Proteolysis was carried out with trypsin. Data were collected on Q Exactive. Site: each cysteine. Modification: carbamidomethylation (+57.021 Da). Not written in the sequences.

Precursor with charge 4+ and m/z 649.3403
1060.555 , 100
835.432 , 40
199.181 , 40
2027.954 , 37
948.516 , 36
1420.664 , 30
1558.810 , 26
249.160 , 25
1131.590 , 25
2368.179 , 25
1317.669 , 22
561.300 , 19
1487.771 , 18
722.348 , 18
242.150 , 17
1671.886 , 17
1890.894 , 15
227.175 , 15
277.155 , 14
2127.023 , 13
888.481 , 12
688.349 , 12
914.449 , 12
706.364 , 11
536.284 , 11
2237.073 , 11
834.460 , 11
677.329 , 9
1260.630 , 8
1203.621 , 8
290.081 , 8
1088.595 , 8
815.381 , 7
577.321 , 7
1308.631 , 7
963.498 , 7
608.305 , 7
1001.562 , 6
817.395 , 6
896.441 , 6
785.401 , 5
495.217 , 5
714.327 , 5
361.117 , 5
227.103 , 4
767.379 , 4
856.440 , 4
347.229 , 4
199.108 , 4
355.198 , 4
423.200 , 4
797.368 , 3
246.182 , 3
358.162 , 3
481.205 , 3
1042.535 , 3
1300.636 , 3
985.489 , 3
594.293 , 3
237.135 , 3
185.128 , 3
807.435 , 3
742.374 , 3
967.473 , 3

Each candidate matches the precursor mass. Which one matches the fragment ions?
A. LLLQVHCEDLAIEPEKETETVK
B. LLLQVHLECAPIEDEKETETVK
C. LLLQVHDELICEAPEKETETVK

Answer: C (LLLQVHDELICEAPEKETETVK). Matched b and y ion counts: 12 for A, 11 for B and 17 for C.

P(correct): 99%
Ions assigned:
199.108	internal-PE-CO
199.181	a2
227.103	internal-PE
227.175	b2
237.135	internal-VH
242.150	internal-LQ
246.182	y2
290.081	internal-CE
347.229	y3
355.198	internal-PEK
358.162	internal-DEL
361.117	internal-CEA
481.205	internal-VHDE
495.217	internal-HDEL
577.321	y5
688.349	y6-H2O
706.364	y6
714.327	internal-PEKETE
767.379	y13²⁺
834.460	y7
948.516	b8
963.498	y8
1042.535	y9-H2O
1060.555	y9
1131.590	y10
1260.630	y11
1420.664	y12
1890.894	y16
2027.954	y17
2127.023	y18
2237.073	y19-H2O
2368.179	y20